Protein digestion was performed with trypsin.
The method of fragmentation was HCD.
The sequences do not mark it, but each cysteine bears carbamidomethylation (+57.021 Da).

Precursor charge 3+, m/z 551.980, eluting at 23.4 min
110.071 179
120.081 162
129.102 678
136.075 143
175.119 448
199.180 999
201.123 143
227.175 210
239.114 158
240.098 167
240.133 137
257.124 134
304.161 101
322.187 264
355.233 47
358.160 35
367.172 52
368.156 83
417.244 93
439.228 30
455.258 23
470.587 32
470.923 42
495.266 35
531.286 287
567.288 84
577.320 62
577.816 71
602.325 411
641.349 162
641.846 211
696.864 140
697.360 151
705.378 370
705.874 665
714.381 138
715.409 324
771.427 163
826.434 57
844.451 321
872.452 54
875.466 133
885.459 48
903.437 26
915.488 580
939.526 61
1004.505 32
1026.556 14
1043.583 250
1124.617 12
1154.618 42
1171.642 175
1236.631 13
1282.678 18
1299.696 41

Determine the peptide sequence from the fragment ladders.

The neutral mass of the precursor (m/z 551.980, 3+) is 1652.918 Da.

y fragments, read from the C-terminus, starting with one water and one proton (19.018):
y1 175.119: +156.101 = R
y2 304.161: +129.042 = E
y3 417.244: +113.083 = L/I
y4 531.286: +114.042 = N
y5 602.325: +71.039 = A
y6 715.409: +113.084 = L/I
y7 844.451: +129.042 = E
y8 915.488: +71.037 = A
y9 1043.583: +128.095 = K
y10 1171.642: +128.059 = Q
y11 1299.696: +128.054 = Q
Final y -> MH+: 354.23 = a stretch that the mass alone does not identify

b-ion ladder, read starting at the N-terminus, from a single proton (1.007):
b2 227.175: +226.168 = possibly L/I + L/I
b3 355.233: +128.058 = Q
b(n) 939.526: +584.293 = a stretch that the mass alone does not identify

The steps fix [gap 226.168]QQQKAELANLER, where a mass stands for residues that they leave open. Leu and Ile weigh the same, so both are written L.

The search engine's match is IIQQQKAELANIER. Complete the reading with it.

II accounts for the 226.168 gap (calc. 226.168).
The whole peptide comes to 1652.921 Da, against 1652.918 measured.

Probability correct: 0.99
Fragment matches:
- 175.119: y_1
- 199.180: a_2
- 227.175: b_2
- 257.124: internal QQ
- 304.161: y_2
- 355.233: b_3
- 417.244: y_3
- 531.286: y_4
- 577.320: y_10-H2O(2+)
- 577.816: y_10-NH3(2+)
- 602.325: y_5
- 641.349: y_11-H2O(2+)
- 641.846: y_11-NH3(2+)
- 705.378: y_12-H2O(2+)
- 705.874: y_12-NH3(2+)
- 714.381: y_12(2+)
- 715.409: y_6
- 826.434: y_7-H2O
- 844.451: y_7
- 915.488: y_8
- 939.526: b_8
- 1026.556: y_9-NH3
- 1043.583: y_9
- 1154.618: y_10-NH3
- 1171.642: y_10
- 1282.678: y_11-NH3
- 1299.696: y_11